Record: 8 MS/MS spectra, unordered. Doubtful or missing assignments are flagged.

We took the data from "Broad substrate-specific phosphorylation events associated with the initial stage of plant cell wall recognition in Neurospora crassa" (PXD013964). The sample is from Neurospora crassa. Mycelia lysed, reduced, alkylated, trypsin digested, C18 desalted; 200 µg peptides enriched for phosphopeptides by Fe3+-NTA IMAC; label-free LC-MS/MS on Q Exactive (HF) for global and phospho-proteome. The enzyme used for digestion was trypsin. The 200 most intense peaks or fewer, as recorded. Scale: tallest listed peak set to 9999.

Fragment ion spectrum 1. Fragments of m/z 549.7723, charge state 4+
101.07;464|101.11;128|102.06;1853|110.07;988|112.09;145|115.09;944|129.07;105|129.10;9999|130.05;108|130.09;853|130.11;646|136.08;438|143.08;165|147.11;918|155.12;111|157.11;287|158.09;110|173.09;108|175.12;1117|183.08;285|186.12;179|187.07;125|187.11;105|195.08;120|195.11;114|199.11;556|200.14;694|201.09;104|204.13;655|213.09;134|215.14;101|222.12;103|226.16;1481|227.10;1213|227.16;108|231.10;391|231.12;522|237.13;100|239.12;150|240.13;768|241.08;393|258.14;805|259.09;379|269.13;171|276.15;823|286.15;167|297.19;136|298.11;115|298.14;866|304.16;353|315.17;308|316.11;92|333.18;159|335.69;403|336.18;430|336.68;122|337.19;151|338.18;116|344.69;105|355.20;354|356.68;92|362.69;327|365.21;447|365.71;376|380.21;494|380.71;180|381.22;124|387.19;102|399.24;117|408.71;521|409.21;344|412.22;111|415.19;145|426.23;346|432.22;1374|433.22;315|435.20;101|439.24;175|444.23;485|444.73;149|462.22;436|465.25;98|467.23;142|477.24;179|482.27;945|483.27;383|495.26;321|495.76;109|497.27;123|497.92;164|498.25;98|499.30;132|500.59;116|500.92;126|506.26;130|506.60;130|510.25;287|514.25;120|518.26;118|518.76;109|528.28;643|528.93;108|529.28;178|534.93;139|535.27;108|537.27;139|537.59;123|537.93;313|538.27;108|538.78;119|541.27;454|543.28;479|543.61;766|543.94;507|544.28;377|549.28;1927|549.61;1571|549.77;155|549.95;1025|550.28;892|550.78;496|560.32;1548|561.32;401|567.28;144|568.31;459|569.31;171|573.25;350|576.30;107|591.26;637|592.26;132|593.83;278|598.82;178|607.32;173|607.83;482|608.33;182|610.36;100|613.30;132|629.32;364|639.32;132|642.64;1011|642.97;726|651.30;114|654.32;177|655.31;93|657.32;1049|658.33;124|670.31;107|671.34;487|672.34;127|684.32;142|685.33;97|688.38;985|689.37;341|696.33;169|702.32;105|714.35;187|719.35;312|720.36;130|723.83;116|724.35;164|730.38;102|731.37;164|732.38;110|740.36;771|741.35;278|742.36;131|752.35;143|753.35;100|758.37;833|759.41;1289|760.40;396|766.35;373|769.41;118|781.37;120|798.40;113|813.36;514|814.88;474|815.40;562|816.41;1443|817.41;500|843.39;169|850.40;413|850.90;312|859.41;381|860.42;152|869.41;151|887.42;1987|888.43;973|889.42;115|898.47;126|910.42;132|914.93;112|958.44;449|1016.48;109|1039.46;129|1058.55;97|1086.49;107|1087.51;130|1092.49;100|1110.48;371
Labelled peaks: 101.11 [K immonium], 102.06 [E immonium], 115.09 [a2], 129.10 [y1-H2O], 130.09 [y1-NH3], 130.11 [y1-H2O isotope], 143.08 [b2], 147.11 [y1], 240.13 [b5-H2O^2], 258.14 [y2-H2O], 276.15 [y2], 297.19 [int. AKP], 298.14 [int. PEA], 315.17 [int. KEG], 316.11 [int. EGE], 333.18 [b7^2], 337.19 [int. KPE-H2O], 355.20 [int. KPE], 387.19 [y3-H2O], 408.71 [y7^2], 409.21 [y7^2 isotope], 412.22 [int. PKEG], 426.23 [int. AKPE], 444.23 [y8^2], 444.73 [y8^2 isotope], 462.22 [y4], 497.27 [b5], 514.25 [y18^4], 549.77 [precursor^4], 567.28 [y15^3], 568.31 [b6], 569.31 [b6 isotope], 573.25 [y5-H2O], 591.26 [y5], 592.26 [y5 isotope], 642.64 [y17^3], 642.97 [y17^3 isotope], 655.31 [b12^2], 670.31 [int. PKEGEE], 719.35 [y6], 720.36 [y6 isotope], 766.35 [y13^2], 798.40 [y7-H2O], 814.88 [y14^2], 816.41 [y7], 850.40 [y15^2], 850.90 [y15^2 isotope], 859.41 [b16-NH3^2], 914.93 [y16^2], 1016.48 [y9]
Candidate: AAKPEAPKEEEEAPKEGEEK (0.99)

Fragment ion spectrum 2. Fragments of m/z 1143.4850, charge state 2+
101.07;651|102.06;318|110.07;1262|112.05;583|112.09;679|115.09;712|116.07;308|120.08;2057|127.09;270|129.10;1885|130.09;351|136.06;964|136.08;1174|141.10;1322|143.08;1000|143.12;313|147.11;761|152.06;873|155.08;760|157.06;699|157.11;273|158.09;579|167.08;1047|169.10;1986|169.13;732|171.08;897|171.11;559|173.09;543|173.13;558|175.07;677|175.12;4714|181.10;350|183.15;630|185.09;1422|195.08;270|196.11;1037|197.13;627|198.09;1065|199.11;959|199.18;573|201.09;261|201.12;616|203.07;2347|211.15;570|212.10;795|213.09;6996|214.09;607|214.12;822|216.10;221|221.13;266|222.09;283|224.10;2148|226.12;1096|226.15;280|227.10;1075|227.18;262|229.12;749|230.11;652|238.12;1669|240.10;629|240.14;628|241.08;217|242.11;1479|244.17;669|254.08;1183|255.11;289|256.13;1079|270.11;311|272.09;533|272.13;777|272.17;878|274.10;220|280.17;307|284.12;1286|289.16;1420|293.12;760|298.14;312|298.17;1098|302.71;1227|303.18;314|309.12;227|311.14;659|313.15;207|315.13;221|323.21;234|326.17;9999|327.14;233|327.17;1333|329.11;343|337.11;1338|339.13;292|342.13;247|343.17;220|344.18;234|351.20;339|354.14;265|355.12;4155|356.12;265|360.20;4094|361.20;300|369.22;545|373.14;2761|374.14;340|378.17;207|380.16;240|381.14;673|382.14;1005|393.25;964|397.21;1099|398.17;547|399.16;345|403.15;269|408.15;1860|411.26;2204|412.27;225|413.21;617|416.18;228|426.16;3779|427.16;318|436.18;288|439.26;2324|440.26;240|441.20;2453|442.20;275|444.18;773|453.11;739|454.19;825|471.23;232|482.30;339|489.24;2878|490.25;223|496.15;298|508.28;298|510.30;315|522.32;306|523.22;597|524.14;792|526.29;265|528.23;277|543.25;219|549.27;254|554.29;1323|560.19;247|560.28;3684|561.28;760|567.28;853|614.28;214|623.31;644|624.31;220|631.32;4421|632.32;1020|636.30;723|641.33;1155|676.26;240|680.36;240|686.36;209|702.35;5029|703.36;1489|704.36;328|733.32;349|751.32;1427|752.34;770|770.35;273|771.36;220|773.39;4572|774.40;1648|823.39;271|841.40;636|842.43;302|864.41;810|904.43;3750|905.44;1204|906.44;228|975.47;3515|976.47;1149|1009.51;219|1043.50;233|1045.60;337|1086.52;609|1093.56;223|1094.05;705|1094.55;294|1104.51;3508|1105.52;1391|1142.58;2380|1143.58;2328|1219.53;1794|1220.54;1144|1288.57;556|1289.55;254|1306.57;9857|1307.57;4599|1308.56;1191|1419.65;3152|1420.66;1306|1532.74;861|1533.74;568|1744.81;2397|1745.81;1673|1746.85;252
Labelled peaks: 102.06 [E immonium], 112.09 [R-NH3 immonium], 115.09 [int. AA-CO], 141.10 [int. AP-CO], 143.08 [int. AA], 155.08 [int. TA-H2O], 157.11 [y1-H2O], 158.09 [y1-NH3], 169.10 [int. AP], 173.09 [int. TA], 173.13 [int. IS-CO], 175.07 [a2], 175.12 [y1], 185.09 [int. PD-CO], 199.18 [int. LI-CO], 201.09 [int. EA], 201.12 [int. IS], 203.07 [b2], 213.09 [int. PD], 214.09 [int. PD isotope], 214.12 [int. AAA], 227.18 [int. LI], 229.12 [int. DL], 272.09 [b3-H3PO4], 272.13 [y2-NH3], 284.12 [int. APD], 289.16 [y2], 315.13 [int. EAN], 326.17 [int. PDL], 360.20 [y3], 361.20 [y3 isotope], 373.14 [b4-H3PO4], 374.14 [b4-H3PO4 isotope], 397.21 [int. APDL], 403.15 [int. SDEA], 439.26 [int. PDLI], 440.26 [int. PDLI isotope], 444.18 [b5-H3PO4], 453.11 [b4-H2O], 471.23 [y4-H2O], 489.24 [y4], 490.25 [y4 isotope], 524.14 [b5-H2O], 543.25 [y5-NH3], 560.28 [y5], 561.28 [y5 isotope], 631.32 [y6], 632.32 [y6 isotope], 702.35 [y7], 703.36 [y7 isotope], 704.36 [y7 2nd isotope], 773.39 [y8], 774.40 [y8 isotope], 904.43 [y9], 905.44 [y9 isotope], 906.44 [y9 2nd isotope], 975.47 [y10], 976.47 [y10 isotope], 1104.51 [y11], 1105.52 [y11 isotope], 1219.53 [y12], 1220.54 [y12 isotope], 1288.57 [y13-H2O], 1289.55 [y13-NH3], 1306.57 [y13], 1307.57 [y13 isotope], 1308.56 [y13 2nd isotope], 1419.65 [y14], 1420.66 [y14 isotope], 1532.74 [y15], 1533.74 [y15 isotope], 1744.81 [y17], 1745.81 [y17 isotope]
Candidate: DSS[Phospho]TAPDLISDEAMAAAAEANR (0.65); else DSST[Phospho]APDLISDEAMAAAAEANR (0.30); else DS[Phospho]STAPDLISDEAMAAAAEANR (0.05)
The fragments leave the site open.

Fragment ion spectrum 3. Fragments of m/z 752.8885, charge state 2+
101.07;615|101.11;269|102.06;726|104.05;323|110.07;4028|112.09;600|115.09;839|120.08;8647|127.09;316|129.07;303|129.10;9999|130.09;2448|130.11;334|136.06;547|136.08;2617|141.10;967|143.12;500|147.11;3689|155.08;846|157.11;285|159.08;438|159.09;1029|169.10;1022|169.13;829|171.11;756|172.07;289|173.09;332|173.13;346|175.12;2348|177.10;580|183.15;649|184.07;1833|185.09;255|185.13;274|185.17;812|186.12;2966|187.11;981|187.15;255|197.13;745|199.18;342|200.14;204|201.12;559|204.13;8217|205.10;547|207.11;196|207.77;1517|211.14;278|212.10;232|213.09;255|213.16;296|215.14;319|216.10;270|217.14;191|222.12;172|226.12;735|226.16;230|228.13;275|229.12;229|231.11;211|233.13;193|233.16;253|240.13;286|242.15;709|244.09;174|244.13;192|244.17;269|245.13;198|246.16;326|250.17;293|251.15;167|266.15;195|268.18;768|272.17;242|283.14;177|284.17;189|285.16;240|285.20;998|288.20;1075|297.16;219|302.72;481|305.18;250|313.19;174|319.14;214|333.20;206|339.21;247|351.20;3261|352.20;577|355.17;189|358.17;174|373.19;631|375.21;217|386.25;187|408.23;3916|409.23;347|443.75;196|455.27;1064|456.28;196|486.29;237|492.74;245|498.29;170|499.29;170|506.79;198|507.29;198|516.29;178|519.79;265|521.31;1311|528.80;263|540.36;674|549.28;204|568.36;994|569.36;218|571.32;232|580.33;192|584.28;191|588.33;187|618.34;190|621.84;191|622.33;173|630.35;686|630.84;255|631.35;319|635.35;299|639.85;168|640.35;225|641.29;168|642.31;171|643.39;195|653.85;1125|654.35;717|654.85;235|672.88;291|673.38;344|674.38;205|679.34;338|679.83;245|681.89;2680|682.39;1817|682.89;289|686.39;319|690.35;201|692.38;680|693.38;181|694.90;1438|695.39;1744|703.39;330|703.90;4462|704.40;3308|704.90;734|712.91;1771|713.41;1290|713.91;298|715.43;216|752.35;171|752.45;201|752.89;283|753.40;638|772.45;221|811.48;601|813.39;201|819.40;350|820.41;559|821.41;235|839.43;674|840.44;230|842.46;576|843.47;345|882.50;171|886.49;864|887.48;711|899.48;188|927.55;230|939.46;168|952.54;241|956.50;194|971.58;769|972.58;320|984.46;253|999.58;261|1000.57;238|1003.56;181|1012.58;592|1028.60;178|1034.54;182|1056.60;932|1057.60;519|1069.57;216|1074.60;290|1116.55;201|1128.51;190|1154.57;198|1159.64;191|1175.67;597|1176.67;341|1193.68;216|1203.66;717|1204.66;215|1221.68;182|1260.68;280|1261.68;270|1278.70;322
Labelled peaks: 101.11 [a1], 112.09 [R-NH3 immonium], 120.08 [F immonium], 129.10 [y1-H2O], 130.09 [y1-NH3], 130.11 [y1-H2O isotope], 143.12 [int. LG-CO], 147.11 [y1], 171.11 [int. LG], 172.07 [int. GN], 177.10 [int. FG-CO], 186.12 [y2-H2O], 187.11 [y2-NH3], 200.14 [int. NL-CO], 204.13 [y2], 205.10 [int. FG], 228.13 [int. NL], 268.18 [b2-NH3], 285.16 [int. GNL], 285.20 [b2], 319.14 [int. FGN], 351.20 [y3], 352.20 [y3 isotope], 386.25 [b3], 408.23 [y4], 409.23 [y4 isotope], 443.75 [b8-H3PO4^2], 455.27 [b4-H3PO4], 456.28 [b4-H3PO4 isotope], 492.74 [b8^2], 521.31 [y5], 528.80 [b10-H3PO4^2], 549.28 [b9^2], 568.36 [b5-H3PO4], 635.35 [y6], 639.85 [y12-H3PO4^2], 640.35 [y12-H3PO4^2 isotope], 642.31 [b11-H2O^2], 692.38 [y7], 693.38 [y7 isotope], 703.90 [precursor-H3PO4^2], 704.40 [precursor-H3PO4^2 isotope], 704.90 [precursor-H3PO4^2 2nd isotope], 715.43 [b6-H3PO4], 752.89 [precursor^2], 772.45 [b7-H3PO4], 813.39 [b6], 886.49 [b8-H3PO4], 952.54 [y9], 984.46 [b8], 999.58 [b9-H3PO4], 1056.60 [b10-H3PO4], 1057.60 [b10-H3PO4 isotope], 1154.57 [b10], 1203.66 [b11-H3PO4], 1204.66 [b11-H3PO4 isotope], 1260.68 [b12-H3PO4], 1261.68 [b12-H3PO4 isotope], 1278.70 [y12-H3PO4]
Candidate: KRTS[Phospho]IFGNLGFGK (0.80); else KRT[Phospho]SIFGNLGFGK (0.20)
The fragments leave the site open.

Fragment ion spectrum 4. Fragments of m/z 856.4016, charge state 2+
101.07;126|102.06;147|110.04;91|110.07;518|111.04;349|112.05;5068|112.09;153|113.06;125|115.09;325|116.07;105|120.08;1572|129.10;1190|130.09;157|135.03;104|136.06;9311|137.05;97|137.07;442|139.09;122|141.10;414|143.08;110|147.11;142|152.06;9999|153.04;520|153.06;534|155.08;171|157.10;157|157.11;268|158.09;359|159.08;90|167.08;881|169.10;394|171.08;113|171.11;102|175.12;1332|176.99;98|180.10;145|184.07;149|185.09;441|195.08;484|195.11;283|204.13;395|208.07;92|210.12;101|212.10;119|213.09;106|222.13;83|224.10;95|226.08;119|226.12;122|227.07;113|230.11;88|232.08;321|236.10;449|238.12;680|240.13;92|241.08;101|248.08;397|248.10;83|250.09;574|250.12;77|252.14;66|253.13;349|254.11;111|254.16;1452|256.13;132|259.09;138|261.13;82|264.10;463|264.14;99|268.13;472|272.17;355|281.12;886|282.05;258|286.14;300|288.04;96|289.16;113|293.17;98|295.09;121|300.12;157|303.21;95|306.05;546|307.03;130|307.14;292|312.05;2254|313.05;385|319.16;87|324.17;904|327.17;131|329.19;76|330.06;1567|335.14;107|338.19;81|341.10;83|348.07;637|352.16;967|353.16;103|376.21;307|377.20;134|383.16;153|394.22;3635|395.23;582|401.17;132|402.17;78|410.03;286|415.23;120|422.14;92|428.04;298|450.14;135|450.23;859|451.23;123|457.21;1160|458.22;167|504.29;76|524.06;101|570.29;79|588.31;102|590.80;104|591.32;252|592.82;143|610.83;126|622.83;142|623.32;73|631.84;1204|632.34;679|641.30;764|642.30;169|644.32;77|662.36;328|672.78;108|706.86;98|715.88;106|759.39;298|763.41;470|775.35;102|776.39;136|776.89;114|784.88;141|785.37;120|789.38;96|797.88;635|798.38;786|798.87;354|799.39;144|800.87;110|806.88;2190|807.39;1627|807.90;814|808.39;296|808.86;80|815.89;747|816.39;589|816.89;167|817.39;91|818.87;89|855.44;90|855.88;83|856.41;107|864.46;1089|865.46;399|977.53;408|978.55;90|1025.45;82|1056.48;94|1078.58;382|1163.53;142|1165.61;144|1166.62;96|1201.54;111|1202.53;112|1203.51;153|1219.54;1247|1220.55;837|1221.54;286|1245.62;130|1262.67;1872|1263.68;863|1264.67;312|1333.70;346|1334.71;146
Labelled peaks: 112.09 [R-NH3 immonium], 157.11 [y1-H2O], 158.09 [y1-NH3], 175.12 [y1], 184.07 [b2-H3PO4], 281.12 [b3-H3PO4], 282.05 [b2], 303.21 [y2], 352.16 [b4-H3PO4], 353.16 [b4-H3PO4 isotope], 422.14 [a4], 450.14 [b4], 504.29 [y4], 591.32 [y5], 622.83 [y12-H2O^2], 623.32 [y12-NH3^2], 631.84 [y12^2], 632.34 [y12^2 isotope], 662.36 [y6], 715.88 [y14^2], 763.41 [y7], 799.39 [y15^2], 864.46 [y8], 865.46 [y8 isotope], 977.53 [y9], 1078.58 [y10], 1165.61 [y11], 1166.62 [y11 isotope], 1245.62 [y12-NH3], 1262.67 [y12], 1263.68 [y12 isotope], 1333.70 [y13], 1334.71 [y13 isotope]
Candidate: NS[Phospho]PAPSTITTASSNKR (0.99)

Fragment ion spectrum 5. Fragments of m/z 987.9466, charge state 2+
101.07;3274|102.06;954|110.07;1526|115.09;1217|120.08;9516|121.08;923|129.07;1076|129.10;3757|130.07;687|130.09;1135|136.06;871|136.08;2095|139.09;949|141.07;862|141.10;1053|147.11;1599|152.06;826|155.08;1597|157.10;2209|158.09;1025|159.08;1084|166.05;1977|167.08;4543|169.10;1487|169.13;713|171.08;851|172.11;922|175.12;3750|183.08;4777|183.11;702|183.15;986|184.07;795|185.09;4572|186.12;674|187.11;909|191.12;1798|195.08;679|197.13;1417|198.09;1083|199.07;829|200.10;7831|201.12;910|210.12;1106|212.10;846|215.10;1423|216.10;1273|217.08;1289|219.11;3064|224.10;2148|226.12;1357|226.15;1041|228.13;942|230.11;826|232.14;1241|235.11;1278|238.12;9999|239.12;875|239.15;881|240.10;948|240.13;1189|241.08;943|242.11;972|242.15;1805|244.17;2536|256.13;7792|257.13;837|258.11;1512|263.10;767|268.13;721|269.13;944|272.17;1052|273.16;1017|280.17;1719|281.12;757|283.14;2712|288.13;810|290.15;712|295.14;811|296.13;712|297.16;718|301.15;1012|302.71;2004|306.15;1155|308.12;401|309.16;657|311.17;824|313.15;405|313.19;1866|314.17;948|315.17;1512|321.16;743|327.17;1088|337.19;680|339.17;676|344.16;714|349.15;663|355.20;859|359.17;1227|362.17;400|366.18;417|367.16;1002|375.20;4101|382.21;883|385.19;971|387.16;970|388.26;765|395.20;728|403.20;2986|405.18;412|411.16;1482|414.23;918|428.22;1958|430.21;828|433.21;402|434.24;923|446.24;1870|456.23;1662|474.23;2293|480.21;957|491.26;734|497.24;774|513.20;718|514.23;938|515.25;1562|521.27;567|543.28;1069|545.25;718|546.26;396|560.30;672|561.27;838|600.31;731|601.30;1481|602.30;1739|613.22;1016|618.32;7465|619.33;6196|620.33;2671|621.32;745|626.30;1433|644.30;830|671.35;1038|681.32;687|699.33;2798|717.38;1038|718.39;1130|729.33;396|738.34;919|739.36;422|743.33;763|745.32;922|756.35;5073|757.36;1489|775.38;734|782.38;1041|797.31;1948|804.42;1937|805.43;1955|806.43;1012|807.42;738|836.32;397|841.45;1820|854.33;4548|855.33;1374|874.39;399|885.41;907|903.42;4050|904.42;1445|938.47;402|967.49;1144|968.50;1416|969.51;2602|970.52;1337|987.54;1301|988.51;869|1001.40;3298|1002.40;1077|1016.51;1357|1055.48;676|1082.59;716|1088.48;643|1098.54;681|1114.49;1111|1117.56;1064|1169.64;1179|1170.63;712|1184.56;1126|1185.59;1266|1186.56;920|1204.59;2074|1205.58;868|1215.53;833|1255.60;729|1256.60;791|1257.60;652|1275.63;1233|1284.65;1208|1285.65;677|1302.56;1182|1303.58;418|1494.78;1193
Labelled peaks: 101.07 [Q immonium], 120.08 [F immonium], 121.08 [F immonium isotope], 129.10 [y1-H2O], 130.09 [y1-NH3], 147.11 [y1], 172.11 [a2], 183.08 [b2-NH3], 200.10 [b2], 224.10 [int. GPS-H2O], 226.15 [y2-H2O], 238.12 [int. PSA-H2O], 239.12 [int. PSA-H2O isotope], 242.11 [int. GPS], 244.17 [y2], 256.13 [int. PSA], 257.13 [int. PSA isotope], 288.13 [int. SAF-H2O], 290.15 [int. AFA], 295.14 [int. QPS-H2O], 297.16 [b3], 306.15 [int. SAF], 313.15 [int. QPS], 313.19 [y3-H3PO4], 366.18 [b4-H2O], 367.16 [b4-NH3], 403.20 [int. PSAF], 411.16 [y3], 428.22 [y4-H3PO4], 474.23 [int. PSAFA], 515.25 [y5-H3PO4], 561.27 [int. PSAFAS], 602.30 [b6], 613.22 [y5], 699.33 [y7-H3PO4], 756.35 [y8-H3PO4], 757.36 [y8-H3PO4 isotope], 797.31 [y7], 836.32 [y8-H2O], 854.33 [y8], 855.33 [y8 isotope], 903.42 [y9-H3PO4], 1001.40 [y9], 1002.40 [y9 isotope], 1016.51 [y10-H3PO4], 1114.49 [y10], 1117.56 [y11-H3PO4], 1204.59 [y12-H3PO4], 1205.58 [y12-H3PO4 isotope], 1215.53 [y11], 1275.63 [b13], 1302.56 [y12]
Candidate: AQPSAFASTLFGPSSDS[Phospho]PK (0.99)

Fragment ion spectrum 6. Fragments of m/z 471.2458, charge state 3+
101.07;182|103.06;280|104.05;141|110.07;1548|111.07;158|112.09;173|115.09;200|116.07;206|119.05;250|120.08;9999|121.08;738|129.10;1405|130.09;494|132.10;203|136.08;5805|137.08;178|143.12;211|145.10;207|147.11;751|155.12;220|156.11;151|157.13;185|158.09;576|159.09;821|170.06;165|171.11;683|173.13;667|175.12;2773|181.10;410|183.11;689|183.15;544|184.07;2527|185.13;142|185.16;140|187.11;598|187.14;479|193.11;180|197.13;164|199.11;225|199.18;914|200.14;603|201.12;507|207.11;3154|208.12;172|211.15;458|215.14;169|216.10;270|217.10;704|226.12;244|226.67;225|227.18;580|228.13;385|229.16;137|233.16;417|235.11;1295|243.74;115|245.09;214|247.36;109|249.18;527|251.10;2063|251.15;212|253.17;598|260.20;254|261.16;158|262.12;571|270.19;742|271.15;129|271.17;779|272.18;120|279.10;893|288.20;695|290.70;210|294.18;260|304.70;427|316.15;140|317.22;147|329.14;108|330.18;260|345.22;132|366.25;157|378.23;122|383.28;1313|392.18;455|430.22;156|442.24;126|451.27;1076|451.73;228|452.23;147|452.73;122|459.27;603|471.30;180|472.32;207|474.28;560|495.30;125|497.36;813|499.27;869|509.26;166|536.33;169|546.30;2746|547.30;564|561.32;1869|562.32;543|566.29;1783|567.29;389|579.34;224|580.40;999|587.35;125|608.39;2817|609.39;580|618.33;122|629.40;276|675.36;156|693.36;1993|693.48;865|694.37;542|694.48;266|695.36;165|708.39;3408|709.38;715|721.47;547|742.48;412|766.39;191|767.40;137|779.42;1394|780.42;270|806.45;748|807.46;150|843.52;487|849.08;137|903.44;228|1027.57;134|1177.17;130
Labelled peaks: 112.09 [R-NH3 immonium], 136.08 [Y immonium], 137.08 [Y immonium isotope], 158.09 [y1-NH3], 175.12 [y1], 251.10 [a2], 270.19 [y2-H2O], 271.17 [y2-NH3], 272.18 [y2-NH3 isotope], 279.10 [b2], 288.20 [y2], 392.18 [b3], 451.27 [y3], 566.29 [y4]
Candidate: DYILNNIDYLR (0.98)

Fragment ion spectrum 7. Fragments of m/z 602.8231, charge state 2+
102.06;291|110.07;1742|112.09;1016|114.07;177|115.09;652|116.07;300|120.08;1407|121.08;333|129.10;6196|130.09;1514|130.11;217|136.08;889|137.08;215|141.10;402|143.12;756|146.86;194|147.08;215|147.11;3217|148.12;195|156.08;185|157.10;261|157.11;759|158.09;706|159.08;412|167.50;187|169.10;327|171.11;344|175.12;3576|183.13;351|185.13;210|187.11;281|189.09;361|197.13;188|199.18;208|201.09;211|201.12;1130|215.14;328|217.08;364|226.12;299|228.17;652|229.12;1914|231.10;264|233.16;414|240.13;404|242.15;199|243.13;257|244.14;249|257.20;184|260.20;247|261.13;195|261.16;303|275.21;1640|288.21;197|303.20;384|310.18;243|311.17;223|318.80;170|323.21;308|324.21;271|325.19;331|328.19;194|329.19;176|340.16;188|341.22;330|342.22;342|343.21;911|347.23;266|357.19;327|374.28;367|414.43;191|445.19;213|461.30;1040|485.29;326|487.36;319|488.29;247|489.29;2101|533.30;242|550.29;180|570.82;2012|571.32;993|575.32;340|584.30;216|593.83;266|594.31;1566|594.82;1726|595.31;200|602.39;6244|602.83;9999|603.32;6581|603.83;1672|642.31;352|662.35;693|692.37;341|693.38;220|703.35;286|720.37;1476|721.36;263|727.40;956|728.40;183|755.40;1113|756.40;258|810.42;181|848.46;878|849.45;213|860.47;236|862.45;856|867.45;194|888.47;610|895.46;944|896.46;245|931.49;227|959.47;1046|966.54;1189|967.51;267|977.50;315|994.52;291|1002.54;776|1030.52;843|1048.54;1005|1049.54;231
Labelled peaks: 102.06 [E immonium], 112.09 [R-NH3 immonium], 136.08 [Y immonium], 137.08 [Y immonium isotope], 157.11 [y1-H2O], 158.09 [y1-NH3], 175.12 [y1], 240.13 [int. PAA], 329.19 [a3], 340.16 [b3-NH3], 343.21 [y7^2], 357.19 [b3], 485.29 [y5], 593.83 [precursor-H2O^2], 594.31 [precursor-NH3^2], 594.82 [precursor-NH3^2 isotope], 602.83 [precursor^2], 692.37 [a6], 693.38 [a6 isotope], 703.35 [b6-NH3], 720.37 [b6], 848.46 [y8], 888.47 [b8], 977.50 [y9], 1048.54 [y10], 1049.54 [y10 isotope]
Candidate: RAEYSLPAAAR (0.99)

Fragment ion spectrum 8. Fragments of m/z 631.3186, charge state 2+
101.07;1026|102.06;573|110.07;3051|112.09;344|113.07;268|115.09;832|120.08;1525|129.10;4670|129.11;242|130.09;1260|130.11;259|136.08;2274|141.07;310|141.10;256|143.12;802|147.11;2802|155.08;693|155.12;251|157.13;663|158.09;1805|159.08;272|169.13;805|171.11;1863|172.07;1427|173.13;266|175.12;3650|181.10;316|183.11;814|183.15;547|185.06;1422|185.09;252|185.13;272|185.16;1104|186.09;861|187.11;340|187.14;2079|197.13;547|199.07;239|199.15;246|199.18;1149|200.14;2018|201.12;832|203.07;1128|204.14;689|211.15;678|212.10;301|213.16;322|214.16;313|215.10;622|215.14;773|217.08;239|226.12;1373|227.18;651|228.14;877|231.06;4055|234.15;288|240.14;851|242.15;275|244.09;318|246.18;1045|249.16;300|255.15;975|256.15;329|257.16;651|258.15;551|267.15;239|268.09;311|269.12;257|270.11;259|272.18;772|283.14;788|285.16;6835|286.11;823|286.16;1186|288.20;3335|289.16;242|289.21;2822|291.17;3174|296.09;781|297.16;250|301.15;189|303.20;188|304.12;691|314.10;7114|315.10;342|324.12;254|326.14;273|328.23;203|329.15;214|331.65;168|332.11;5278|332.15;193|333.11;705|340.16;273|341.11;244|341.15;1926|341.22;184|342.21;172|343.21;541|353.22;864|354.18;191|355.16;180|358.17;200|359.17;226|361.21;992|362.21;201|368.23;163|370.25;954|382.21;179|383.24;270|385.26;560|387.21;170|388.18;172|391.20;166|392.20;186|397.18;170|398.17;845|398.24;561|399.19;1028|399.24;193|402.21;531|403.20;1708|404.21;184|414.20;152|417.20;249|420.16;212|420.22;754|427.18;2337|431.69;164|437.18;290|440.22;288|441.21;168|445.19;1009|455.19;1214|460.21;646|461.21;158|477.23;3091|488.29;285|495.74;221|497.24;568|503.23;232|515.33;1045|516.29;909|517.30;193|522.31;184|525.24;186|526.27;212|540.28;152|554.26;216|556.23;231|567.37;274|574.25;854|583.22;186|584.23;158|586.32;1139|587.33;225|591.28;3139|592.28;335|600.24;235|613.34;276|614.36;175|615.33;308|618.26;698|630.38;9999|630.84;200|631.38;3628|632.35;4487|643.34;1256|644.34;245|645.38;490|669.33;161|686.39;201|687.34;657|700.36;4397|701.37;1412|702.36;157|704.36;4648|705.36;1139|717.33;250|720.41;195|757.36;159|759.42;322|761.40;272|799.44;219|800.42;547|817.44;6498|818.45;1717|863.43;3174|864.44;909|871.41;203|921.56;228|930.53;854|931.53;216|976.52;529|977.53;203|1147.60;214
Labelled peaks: 102.06 [E immonium], 129.10 [y1-H2O], 130.09 [y1-NH3], 130.11 [y1-H2O isotope], 147.11 [y1], 203.07 [a2], 231.06 [b2], 234.15 [y2], 244.09 [int. GEG], 285.16 [int. LNG], 286.16 [int. LNG isotope], 291.17 [y3], 304.12 [a3], 314.10 [b3-H2O], 315.10 [b3-H2O isotope], 328.23 [int. TII], 332.11 [b3], 333.11 [b3 isotope], 341.22 [int. ILN], 398.24 [int. ILNG], 414.20 [int. LNGE], 417.20 [a4], 427.18 [b4-H2O], 445.19 [b4], 460.21 [y5-NH3], 461.21 [y5-NH3 isotope], 477.23 [y5], 516.29 [y10^2], 574.25 [y6-NH3], 591.28 [y6], 592.28 [y6 isotope], 687.34 [y7-NH3], 704.36 [y7], 705.36 [y7 isotope], 799.44 [y8-H2O], 800.42 [y8-NH3], 817.44 [y8], 818.45 [y8 isotope], 930.53 [y9], 931.53 [y9 isotope]
Candidate: DDTIILNGEGSK (0.99)